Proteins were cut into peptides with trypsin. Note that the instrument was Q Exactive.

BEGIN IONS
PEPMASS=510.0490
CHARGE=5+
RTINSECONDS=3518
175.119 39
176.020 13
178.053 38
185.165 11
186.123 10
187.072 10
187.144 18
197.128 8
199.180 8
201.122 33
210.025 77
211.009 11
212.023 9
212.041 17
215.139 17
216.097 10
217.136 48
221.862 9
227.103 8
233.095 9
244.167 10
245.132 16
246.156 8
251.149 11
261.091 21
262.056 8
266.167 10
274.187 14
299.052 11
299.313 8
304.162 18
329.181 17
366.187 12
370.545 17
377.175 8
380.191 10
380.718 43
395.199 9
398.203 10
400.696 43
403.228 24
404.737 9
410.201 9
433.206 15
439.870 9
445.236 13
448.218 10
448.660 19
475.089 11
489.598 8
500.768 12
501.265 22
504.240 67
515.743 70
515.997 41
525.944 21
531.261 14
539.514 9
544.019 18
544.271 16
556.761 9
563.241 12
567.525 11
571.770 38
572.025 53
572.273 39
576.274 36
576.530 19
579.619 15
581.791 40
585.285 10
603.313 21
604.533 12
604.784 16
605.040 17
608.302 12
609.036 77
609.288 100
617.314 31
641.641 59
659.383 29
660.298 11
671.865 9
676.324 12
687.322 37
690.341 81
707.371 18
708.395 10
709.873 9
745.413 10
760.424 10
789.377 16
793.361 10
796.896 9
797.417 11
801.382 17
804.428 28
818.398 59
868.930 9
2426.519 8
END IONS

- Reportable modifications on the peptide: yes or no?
  No, none to report.

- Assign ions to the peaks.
  175.119 = y1+ +R | 304.162 = y2+ +E | 403.228 = y3+ +V | 266.167 = y4++ +K | 659.383 = y6+ +GA | 760.424 = y7+ +T | 380.718 = y7++ | 445.236 = y8++ +E | 531.261 = y10++ +GD | 581.791 = y11++ +T | 617.314 = y12++ +A | 709.873 = y14++ +GK | 796.896 = y16++ +SS | 868.930 = y18++ +GS | 579.619 = y18+++ | 641.641 = y20+++ +GE | 687.322 = y21+++ +H | 245.132 = b2+ +LM | 608.302 = y12-H2O++ | 217.136 = a2+ | 380.191 = int. ELH

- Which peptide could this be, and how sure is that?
  LMELHGEGSSSGKATGDETGAKVER [secure, 99%]
Likely co-fragmented peptide: SLQSVAEER (2+), giving 201.122 = b2+ | 329.181 = b3+ | 433.206 = y3+ | 504.240 = y4+ | 603.313 = y5+ | 690.341 = y6+ | 818.398 = y7+